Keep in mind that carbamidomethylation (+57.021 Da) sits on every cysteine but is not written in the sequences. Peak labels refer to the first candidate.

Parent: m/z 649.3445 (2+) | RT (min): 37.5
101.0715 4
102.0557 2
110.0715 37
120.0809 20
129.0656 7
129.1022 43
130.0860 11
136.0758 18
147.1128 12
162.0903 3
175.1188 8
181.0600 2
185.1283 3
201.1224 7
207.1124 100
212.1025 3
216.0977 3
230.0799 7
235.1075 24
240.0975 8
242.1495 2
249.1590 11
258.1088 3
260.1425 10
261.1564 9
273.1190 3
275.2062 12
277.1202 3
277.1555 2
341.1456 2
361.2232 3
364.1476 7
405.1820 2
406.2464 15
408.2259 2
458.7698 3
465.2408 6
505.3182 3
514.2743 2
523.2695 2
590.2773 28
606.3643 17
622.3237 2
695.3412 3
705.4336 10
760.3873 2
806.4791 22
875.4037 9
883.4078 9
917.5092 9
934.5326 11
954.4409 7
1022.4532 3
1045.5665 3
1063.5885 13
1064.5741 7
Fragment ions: 147.1128 (y1 +K), 275.2062 (y2 +K), 406.2464 (y3 +M), 505.3182 (y4 +V), 606.3643 (y5 +T), 705.4336 (y6 +V), 806.4791 (y7 +T), 934.5326 (y8 +Q), 1063.5885 (y9 +E), 235.1075 (b2 +SF), 364.1476 (b3 +E), 129.1022 (y1-H2O), 130.0860 (y1-NH3), 917.5092 (y8-NH3), 458.7698 (y8-H2O++), 1045.5665 (y9-H2O), 875.4037 (b8-NH3), 207.1124 (a2), 201.1224 (int(TV)), 240.0975 (int(EQ-H2O)), 258.1088 (int(EQ)), 260.1425 (int(MK)), 277.1202 (int(FE)), 101.0715 (immonium Q), 102.0557 (immonium E), 120.0809 (immonium F)
Top hit: SFEQTVTVMKK
Assignment confidence: firm
Precursor mass error: -0.3 ppm; Matched intensity: 65%; Backbone bonds with an ion: 9 of 10; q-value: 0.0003; From protein: MIB/HERC2 domain-containing protein (DPMN_077952, A0A9D3YQA5); Taxon: Dreissena polymorpha; Residues whose order the peaks leave open: S1-F2

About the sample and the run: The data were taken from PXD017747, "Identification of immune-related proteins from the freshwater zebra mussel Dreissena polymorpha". Sample origin: Dreissena polymorpha. Digested with trypsin. Data were collected on Q Exactive HF.